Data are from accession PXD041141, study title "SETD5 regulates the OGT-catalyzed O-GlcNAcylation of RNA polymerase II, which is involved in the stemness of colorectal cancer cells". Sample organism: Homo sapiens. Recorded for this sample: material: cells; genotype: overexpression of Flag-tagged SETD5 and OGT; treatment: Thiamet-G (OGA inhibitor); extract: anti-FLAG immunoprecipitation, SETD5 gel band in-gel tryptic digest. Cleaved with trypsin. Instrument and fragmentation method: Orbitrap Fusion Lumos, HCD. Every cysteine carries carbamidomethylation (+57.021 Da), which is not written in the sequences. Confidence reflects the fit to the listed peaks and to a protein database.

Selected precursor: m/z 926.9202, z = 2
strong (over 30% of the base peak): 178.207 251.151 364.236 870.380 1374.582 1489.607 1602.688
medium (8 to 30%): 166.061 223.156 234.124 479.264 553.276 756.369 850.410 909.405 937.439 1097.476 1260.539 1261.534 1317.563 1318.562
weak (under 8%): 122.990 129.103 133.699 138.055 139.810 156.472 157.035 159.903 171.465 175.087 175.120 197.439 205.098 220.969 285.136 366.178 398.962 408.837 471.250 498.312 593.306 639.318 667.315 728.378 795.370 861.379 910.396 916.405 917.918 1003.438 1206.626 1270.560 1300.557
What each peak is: 175.120 = y1, 553.276 = y5, 850.410 = y8, 937.439 = y9, 1097.476 = y10, 1260.539 = y11, 1317.563 = y12, 1374.582 = y13, 1489.607 = y14, 1602.688 = y15, 870.380 = y16++, 251.151 = b2, 364.236 = b3, 479.264 = b4, 593.306 = b6, 756.369 = b7, 916.405 = b8, 1003.438 = b9, 1300.557 = b12, 861.379 = y16-H2O++, 223.156 = a2, 728.378 = a7, 917.918 = p-H2O++, 205.098 = internal GF, 366.178 = internal HLD, 1261.534 = y11 M+1, 1318.562 = y12 M+1
Peptide call: LHLDGGYCSPAEGFSSR
Certainty: 99%
Chemical formula: C79H117N23O27S
Cleavages seen: 11 of 16
Source protein: Histone-lysine N-methyltransferase SETD5 (SETD5, Q9C0A6)
Residues: 1012-1028
Organism: Homo sapiens
Observed mass: 1851.826 Da